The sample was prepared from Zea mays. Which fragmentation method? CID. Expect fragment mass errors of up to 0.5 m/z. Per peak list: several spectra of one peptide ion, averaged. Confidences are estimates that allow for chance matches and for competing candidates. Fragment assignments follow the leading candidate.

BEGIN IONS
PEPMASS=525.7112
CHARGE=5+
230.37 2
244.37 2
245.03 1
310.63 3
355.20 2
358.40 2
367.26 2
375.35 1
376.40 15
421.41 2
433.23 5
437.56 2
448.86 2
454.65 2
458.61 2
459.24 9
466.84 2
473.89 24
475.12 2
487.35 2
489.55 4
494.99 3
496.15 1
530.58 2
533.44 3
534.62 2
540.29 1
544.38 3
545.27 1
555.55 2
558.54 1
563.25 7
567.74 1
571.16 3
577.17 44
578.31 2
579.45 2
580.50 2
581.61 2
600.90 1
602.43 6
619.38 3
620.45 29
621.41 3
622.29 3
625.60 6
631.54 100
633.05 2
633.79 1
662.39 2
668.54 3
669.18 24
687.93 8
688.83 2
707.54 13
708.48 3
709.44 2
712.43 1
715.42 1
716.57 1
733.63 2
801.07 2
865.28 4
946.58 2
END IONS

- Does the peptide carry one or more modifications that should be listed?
  Yes, namely a TMT 6/10/11-plex tag on the N-terminus, a TMT 6/10/11-plex tag on K5 and a TMT 6/10/11-plex tag on K16.

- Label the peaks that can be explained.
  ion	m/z
y1 +K[TMT6plex]	376.40
y3 +DE	620.45
b5²⁺	533.44
b8²⁺ +PVI	687.93
b8³⁺	459.24
b11²⁺ +PEQ	865.28
b13³⁺ +YL	669.18
b14³⁺ +D	707.54
y3-H2O	602.43
b7²⁺ or b12³⁺	631.54
y3 M+1	621.41

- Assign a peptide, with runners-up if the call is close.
  [TMT6plex]-EHVIK[TMT6plex]PVIPEQYLDEK[TMT6plex] [confident]

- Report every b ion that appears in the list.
  b5, b8, b11, b13 and b14.